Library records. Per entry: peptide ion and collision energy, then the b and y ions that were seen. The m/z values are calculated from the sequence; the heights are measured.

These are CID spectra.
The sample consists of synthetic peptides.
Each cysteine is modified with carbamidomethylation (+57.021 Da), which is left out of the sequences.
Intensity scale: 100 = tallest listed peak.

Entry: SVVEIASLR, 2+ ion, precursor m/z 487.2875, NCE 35
Mz 175.12 Int 4 y1 / Mz 187.11 Int 33 b2 / Mz 286.18 Int 18 b3 / Mz 288.20 Int 10 y2 / Mz 375.24 Int 51 y3 / Mz 394.24 Int 85 y7^2
Mz 415.22 Int 22 b4 / Mz 446.27 Int 65 y4 / Mz 528.30 Int 31 b5 / Mz 559.36 Int 34 y5 / Mz 599.34 Int 31 b6 / Mz 686.37 Int 8 b7
Mz 688.40 Int 54 y6 / Mz 787.47 Int 100 y7 / Mz 799.46 Int 3 b8

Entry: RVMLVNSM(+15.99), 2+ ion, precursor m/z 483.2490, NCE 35
Mz 166.05 Int 18 y1 / Mz 253.09 Int 23 y2 / Mz 256.18 Int 3 b2 / Mz 367.13 Int 64 y3 / Mz 387.22 Int 15 b3 / Mz 400.73 Int 4 b7^2
Mz 466.20 Int 41 y4 / Mz 500.30 Int 33 b4 / Mz 579.28 Int 10 y5 / Mz 599.37 Int 100 b5 / Mz 710.32 Int 4 y6 / Mz 713.41 Int 35 b6
Mz 800.44 Int 25 b7

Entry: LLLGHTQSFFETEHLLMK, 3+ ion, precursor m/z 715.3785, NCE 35
Mz 227.18 Int 5 b2 / Mz 278.15 Int 4 y2 / Mz 321.19 Int 1 y5^2 / Mz 340.26 Int 1 b3 / Mz 391.24 Int 5 y3 / Mz 436.24 Int 5 y7^2
Mz 499.28 Int 1 b9^2 / Mz 500.76 Int 2 y8^2 / Mz 504.32 Int 6 y4 / Mz 534.34 Int 4 b5 / Mz 572.81 Int 2 b10^2 / Mz 574.29 Int 7 y9^2
Mz 635.39 Int 3 b6 / Mz 637.33 Int 2 b11^2 / Mz 641.38 Int 17 y5 / Mz 647.83 Int 4 y10^2 / Mz 687.86 Int 4 b12^2 / Mz 691.34 Int 6 y11^2
Mz 752.38 Int 2 b13^2 / Mz 755.37 Int 3 y12^2 / Mz 763.45 Int 3 b7 / Mz 770.42 Int 9 y6 / Mz 805.90 Int 22 y13^2 / Mz 820.91 Int 16 b14^2
Mz 850.48 Int 5 b8 / Mz 871.47 Int 21 y7 / Mz 874.43 Int 25 y14^2 / Mz 877.45 Int 21 b15^2 / Mz 902.94 Int 64 y15^2 / Mz 933.99 Int 32 b16^2
Mz 959.48 Int 100 y16^2 / Mz 997.55 Int 10 b9 / Mz 999.51 Int 27 b17^2 / Mz 1000.51 Int 18 y8 / Mz 1016.02 Int 7 y17^2 / Mz 1144.61 Int 4 b10
Mz 1147.58 Int 11 y9 / Mz 1273.66 Int 3 b11 / Mz 1294.65 Int 2 y10 / Mz 1381.68 Int 2 y11 / Mz 1503.75 Int 2 b13 / Mz 1509.74 Int 1 y12

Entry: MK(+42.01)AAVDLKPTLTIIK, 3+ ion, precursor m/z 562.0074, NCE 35
Mz 260.20 Int 2 y2 / Mz 302.15 Int 19 b2 / Mz 373.28 Int 13 y3 / Mz 393.26 Int 12 y7^2 / Mz 444.23 Int 8 b4 / Mz 450.25 Int 2 b8^2
Mz 457.31 Int 4 y8^2 / Mz 474.33 Int 3 y4 / Mz 498.78 Int 2 b9^2 / Mz 513.85 Int 80 y9^2 / Mz 543.30 Int 13 b5 / Mz 571.36 Int 2 y10^2
Mz 587.41 Int 3 y5 / Mz 620.90 Int 6 y11^2 / Mz 656.42 Int 17 y12^2 / Mz 658.32 Int 46 b6 / Mz 688.46 Int 3 y6 / Mz 691.93 Int 83 y13^2
Mz 712.91 Int 2 b13^2 / Mz 771.41 Int 15 b7 / Mz 776.99 Int 27 y14^2 / Mz 785.51 Int 100 y7 / Mz 899.50 Int 2 b8

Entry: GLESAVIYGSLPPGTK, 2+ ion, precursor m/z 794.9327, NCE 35
Mz 402.23 Int 3 y4 / Mz 499.29 Int 100 y5 / Mz 557.29 Int 3 b6 / Mz 612.37 Int 5 y6 / Mz 670.38 Int 5 b7 / Mz 699.40 Int 5 y7
Mz 756.43 Int 14 y8 / Mz 833.44 Int 8 b8 / Mz 890.46 Int 7 b9 / Mz 919.49 Int 10 y9 / Mz 977.49 Int 6 b10 / Mz 1032.57 Int 8 y10
Mz 1090.58 Int 37 b11 / Mz 1131.64 Int 4 y11 / Mz 1187.63 Int 1 b12

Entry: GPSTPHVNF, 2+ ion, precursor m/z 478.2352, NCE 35
Mz 155.08 Int 15 b2 / Mz 166.09 Int 71 y1 / Mz 242.11 Int 13 b3 / Mz 258.63 Int 2 y4^2 / Mz 280.13 Int 31 y2 / Mz 289.14 Int 2 b6^2
Mz 307.16 Int 15 y5^2 / Mz 338.67 Int 2 b7^2 / Mz 343.16 Int 26 b4 / Mz 379.20 Int 10 y3 / Mz 395.70 Int 87 b8^2 / Mz 401.20 Int 13 y7^2
Mz 440.21 Int 7 b5 / Mz 449.72 Int 40 y8^2 / Mz 516.26 Int 9 y4 / Mz 577.27 Int 9 b6 / Mz 613.31 Int 100 y5 / Mz 676.34 Int 21 b7
Mz 714.36 Int 28 y6 / Mz 790.38 Int 77 b8 / Mz 801.39 Int 55 y7